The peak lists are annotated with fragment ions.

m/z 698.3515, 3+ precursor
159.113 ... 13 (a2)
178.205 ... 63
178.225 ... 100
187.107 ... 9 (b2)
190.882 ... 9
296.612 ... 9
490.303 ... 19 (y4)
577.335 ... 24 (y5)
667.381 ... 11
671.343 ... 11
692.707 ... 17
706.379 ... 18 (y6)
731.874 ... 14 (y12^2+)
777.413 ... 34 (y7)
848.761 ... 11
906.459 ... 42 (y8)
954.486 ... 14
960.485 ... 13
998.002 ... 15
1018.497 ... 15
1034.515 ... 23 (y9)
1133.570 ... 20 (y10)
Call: VSDESLSK(gg)VQEAESPVFK (confident, 99%)
Mods: a diglycine remnant of ubiquitin on K8
Formula: C90H145N23O34
Theoretical neutral mass: 2092.0324 Da
Protein: Sodium-dependent phosphate transporter 2 (SLC20A2, Q08357)
Residues: 255-272

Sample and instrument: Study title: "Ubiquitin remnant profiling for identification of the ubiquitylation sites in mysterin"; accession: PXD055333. Derived from Homo sapiens. Recorded for this sample: strain: HEK293T; material: cells; genotype: mysterin RING finger mutant (H4014N) overexpression; extract: K-ε-GG ubiquitin remnant peptide enrichment. The proteins had been digested by trypsin. Mass spectrometer: Orbitrap Fusion Lumos. Fragmentation method: HCD.